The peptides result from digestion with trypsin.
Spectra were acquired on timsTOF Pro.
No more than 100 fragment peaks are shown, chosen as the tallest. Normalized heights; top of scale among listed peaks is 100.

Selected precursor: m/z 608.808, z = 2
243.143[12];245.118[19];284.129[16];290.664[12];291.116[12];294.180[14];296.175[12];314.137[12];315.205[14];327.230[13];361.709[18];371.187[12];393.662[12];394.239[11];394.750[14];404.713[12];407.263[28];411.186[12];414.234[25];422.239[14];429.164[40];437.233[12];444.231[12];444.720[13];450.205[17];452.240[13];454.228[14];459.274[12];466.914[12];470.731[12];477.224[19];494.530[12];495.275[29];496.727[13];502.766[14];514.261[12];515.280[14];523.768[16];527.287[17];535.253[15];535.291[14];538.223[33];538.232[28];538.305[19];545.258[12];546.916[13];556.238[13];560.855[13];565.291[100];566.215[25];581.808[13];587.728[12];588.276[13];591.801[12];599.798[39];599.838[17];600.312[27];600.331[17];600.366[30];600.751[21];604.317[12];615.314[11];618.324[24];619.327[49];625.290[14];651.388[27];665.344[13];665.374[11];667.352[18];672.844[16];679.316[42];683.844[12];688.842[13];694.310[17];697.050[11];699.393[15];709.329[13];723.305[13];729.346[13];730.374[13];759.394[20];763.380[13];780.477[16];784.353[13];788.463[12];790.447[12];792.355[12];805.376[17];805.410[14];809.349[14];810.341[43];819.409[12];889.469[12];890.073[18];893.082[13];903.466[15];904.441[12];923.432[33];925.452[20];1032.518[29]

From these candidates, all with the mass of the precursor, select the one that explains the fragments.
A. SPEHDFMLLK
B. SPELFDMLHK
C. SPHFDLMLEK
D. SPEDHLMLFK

SPEDHLMLFK, option D.

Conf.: 0.99
Ion assignments: 294.180 (y2), 314.137 (b3), 407.263 (y3), 429.164 (b4), 452.240 (y7^2), 495.275 (internal-HLML), 538.223 (a5), 538.305 (y4), 565.291 (y9^2), 566.215 (b5), 599.798 (precursor-H2O^2), 651.388 (y5), 679.316 (b6), 788.463 (y6), 810.341 (b7), 903.466 (y7), 923.432 (b8), 1032.518 (y8)